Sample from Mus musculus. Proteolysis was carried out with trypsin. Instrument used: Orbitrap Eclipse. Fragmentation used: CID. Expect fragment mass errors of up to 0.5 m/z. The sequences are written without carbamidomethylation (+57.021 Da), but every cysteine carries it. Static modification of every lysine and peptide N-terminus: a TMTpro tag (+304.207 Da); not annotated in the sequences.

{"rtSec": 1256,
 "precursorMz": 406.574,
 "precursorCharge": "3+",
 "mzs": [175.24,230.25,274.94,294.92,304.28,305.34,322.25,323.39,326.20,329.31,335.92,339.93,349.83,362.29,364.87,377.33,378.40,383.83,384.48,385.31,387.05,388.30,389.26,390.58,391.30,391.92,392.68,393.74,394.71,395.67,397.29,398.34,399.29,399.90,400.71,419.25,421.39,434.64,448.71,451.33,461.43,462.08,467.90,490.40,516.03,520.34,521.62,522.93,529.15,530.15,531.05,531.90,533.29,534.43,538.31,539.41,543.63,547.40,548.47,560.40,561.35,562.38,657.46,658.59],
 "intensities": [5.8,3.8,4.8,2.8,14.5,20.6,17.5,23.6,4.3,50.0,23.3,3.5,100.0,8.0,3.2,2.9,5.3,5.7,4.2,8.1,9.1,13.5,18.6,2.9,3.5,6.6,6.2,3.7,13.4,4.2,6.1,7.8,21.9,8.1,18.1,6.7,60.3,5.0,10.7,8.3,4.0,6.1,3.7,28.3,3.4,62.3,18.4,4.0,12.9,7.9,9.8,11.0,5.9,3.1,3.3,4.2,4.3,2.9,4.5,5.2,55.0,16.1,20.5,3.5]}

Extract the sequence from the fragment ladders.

Precursor record: m/z 406.574 | charge 3+ | neutral mass 1216.700 Da.

The y series goes from the C-terminus, and its starting value is water plus a proton (19.018):
y1 175.24: +156.22 = R
y2 322.25: +147.01 = F
y3 421.39: +99.14 = V
y4 520.34: +98.95 = V
y5 657.46: +137.12 = H
Remaining mass between the last y ion and MH+: 560.25 = possibly Q + Q, after taking off the terminal +304.21

b series | from N-terminus | start H+ (1.007):
b1 419.25: +418.24 = N with the terminal +304.21
b2 490.40: +71.15 = A
b3 561.35: +70.95 = A

Sequence matched: NAAHVVFR (theoretical mass 1216.700 Da).

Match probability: 0.99
Fragment assignments: 175.24: y(1), 322.25: y(2), 421.39: y(3), 520.34: y(4), 657.46: y(5), 329.31: y(5) 2+, 364.87: y(6) 2+, 419.25: b(1), 490.40: b(2), 561.35: b(3), 349.83: b(4) 2+, 399.29: b(5) 2+, 448.71: b(6) 2+, 304.28: y(2)-H2O, 562.38: b(3) iso1, 658.59: y(5) iso1